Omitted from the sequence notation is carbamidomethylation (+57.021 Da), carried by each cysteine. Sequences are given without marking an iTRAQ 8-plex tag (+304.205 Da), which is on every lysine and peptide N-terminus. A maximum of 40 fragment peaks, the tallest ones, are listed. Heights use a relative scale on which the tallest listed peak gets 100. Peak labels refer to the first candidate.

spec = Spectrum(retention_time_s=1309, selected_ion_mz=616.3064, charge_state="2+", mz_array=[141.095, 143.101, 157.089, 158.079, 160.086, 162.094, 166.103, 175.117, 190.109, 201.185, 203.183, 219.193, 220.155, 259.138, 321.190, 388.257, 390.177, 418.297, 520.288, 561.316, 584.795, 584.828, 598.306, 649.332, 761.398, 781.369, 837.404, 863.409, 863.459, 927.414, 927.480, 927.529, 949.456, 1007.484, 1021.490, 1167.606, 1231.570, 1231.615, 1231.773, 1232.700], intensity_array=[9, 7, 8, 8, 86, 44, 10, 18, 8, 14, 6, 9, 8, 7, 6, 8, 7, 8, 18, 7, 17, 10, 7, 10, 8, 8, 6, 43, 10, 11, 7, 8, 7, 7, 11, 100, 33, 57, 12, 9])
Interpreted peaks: 175.12 (y1), 259.14 (y2-NH3), 390.18 (y3-NH3), 520.29 (y4), 649.33 (y5), 1231.62 (p)
Candidates:
1) M(+15.99)MEIMTR (prob. 55%)
2) MM(+15.99)EIMTR (prob. 35%)
Neutral mass: 1230.598 Da

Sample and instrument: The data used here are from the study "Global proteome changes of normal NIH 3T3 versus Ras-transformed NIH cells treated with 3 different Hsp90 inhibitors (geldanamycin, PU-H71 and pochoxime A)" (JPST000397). The origin of the sample is Mus musculus. The sample: material: cultured fibroblast cells; time: 24 h treatment; medium: DMEM with 10% fetal bovine serum; mixed in run: normal NIH-3T3 and Ras-transformed NIH-3T3 cells treated with vehicle (DMSO), geldanamycin, PU-H71 or pochoxime A. The proteins underwent trypsin digestion. Acquisition was done on TripleTOF 5600.